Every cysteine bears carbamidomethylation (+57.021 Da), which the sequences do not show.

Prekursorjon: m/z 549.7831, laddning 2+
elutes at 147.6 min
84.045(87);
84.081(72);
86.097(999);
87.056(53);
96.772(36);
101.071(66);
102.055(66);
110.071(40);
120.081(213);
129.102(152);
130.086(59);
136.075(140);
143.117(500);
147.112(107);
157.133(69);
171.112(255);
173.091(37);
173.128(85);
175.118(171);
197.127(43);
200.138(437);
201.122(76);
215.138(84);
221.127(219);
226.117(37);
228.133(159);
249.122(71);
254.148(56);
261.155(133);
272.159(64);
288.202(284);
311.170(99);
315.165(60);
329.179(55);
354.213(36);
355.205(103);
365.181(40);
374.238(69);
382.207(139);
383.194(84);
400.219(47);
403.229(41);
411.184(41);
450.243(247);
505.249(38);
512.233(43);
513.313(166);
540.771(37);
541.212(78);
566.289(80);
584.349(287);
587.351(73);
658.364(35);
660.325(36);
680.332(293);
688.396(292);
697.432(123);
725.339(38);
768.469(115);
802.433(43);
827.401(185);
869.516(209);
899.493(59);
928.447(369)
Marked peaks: 175.118 is y(1)+, 288.202 is y(2)+, 403.229 is y(3)+, 566.289 is y(4)+, 680.332 is y(5)+, 827.401 is y(6)+, 928.447 is y(7)+, 171.112 is b(2)+, 272.159 is b(3)+, 254.148 is b(3)-H2O+, 143.117 is a(2)+, 540.771 is precursor-H2O++, 173.128 is internal VT-CO, 201.122 is internal VT, 221.127 is internal TF-CO, 249.122 is internal TF, 86.097 is immonium L/I, 87.056 is immonium N, 120.081 is immonium F, 136.075 is immonium Y
Peptide candidates: {"AVTFNYDLR": 0.99}
Modifications: none
Formula: C50H75N13O15
Backbone bonds with an ion: 7 of 8
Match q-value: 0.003
Neutral mass: 1097.552 Da
Peptide ends: one end was not made by the enzyme
Order not fixed by the main ion series: A1-V2

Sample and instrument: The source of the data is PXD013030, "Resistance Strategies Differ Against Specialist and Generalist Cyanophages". The sample: organism: Synechococcus; treatment: cyanophage infection. Proteins were cut into peptides with trypsin. Run on Q Exactive, fragmented with HCD.